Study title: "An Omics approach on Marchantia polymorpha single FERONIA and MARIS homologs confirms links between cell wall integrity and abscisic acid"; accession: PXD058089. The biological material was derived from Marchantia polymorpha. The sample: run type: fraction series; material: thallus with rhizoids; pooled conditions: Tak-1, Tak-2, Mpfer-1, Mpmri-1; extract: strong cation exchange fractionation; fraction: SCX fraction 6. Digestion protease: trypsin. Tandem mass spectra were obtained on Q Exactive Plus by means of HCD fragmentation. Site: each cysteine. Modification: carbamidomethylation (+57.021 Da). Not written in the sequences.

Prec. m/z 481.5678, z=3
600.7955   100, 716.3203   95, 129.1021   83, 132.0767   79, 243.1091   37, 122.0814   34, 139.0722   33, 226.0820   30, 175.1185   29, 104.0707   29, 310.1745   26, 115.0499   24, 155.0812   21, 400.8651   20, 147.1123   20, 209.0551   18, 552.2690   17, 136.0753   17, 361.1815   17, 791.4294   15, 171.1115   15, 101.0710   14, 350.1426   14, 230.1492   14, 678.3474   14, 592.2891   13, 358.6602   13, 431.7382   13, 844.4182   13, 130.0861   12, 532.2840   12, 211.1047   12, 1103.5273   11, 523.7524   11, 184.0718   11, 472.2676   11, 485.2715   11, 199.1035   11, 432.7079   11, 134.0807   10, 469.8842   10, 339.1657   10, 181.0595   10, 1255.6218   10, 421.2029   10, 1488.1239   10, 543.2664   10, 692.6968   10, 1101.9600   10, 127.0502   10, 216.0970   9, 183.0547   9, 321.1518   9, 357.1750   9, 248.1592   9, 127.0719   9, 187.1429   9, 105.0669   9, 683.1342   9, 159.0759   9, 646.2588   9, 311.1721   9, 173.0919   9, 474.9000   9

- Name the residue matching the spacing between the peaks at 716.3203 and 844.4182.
  The gap is 128.0979, which matches lysine (K), residue mass 128.0950.

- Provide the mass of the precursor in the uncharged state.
  M = (m/z − 1.00728) × 3 = 1441.682 Da.

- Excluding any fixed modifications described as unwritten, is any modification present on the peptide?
  No, none to report.

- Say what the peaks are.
  175.1185 (y1 +R), 361.1815 (y3 +GE), 716.3203 (y6 +PEE), 358.6602 (y6 2+), 844.4182 (y7 +K), 523.7524 (y9 2+ +TT), 1103.5273 (y10 +G), 552.2690 (y10 2+), 600.7955 (y11 2+ +P), 400.8651 (y11 3+), 243.1091 (b2 +NQ), 543.2664 (y10-H2O 2+), 592.2891 (y11-NH3 2+), 226.0820 (b2-NH3), 357.1750 (internal-PGTT), 485.2715 (internal-PGTTK), 101.0710 (imm(Q))

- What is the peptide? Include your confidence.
  NQPGTTKPEEGER
Confidence in the match: 99%